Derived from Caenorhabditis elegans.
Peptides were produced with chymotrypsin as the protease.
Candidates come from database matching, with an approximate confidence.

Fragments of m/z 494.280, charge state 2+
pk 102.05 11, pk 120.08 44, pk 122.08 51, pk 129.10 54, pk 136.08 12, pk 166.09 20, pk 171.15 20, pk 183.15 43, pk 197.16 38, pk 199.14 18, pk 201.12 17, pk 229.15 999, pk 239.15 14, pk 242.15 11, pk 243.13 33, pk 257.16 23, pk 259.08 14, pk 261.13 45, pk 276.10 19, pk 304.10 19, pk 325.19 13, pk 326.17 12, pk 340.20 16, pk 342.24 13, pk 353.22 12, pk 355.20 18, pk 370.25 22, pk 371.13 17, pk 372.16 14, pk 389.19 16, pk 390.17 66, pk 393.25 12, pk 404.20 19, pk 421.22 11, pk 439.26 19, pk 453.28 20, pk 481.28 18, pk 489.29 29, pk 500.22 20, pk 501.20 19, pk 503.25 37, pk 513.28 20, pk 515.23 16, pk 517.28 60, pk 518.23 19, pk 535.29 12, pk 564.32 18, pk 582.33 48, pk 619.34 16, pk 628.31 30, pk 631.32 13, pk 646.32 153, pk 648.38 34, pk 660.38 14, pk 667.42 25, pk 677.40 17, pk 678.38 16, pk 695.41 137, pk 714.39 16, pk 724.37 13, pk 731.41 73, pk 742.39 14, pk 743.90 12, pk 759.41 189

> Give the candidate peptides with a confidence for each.
KQM(ox)LELPL (almost certain, 99%)

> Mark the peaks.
{"102.05": "immonium E", "229.15": "y2", "239.15": "b2-H2O", "243.13": "int. LE", "257.16": "b2", "261.13": "int. M(ox)L", "276.10": "int. QM(ox)", "340.20": "b3-CH4SO", "342.24": "y3", "372.16": "int. M(ox)LE-H2O", "389.19": "int. QM(ox)L", "390.17": "int. M(ox)LE", "404.20": "b3", "453.28": "b4-CH4SO", "489.29": "a4", "503.25": "int. M(ox)LEL", "517.28": "b4", "518.23": "int. QM(ox)LE", "582.33": "b5-CH4SO", "628.31": "b5-H2O", "646.32": "b5", "695.41": "b6-CH4SO", "731.41": "a6", "742.39": "b6-NH3", "759.41": "b6"}

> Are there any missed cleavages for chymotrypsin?
Yes: after L4 (1 in all).

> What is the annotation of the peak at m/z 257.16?
m/z: 257.16 | Ion: b2 | Description: the first 2 residues (KQ), charge 1+

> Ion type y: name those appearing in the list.
y2 and y3.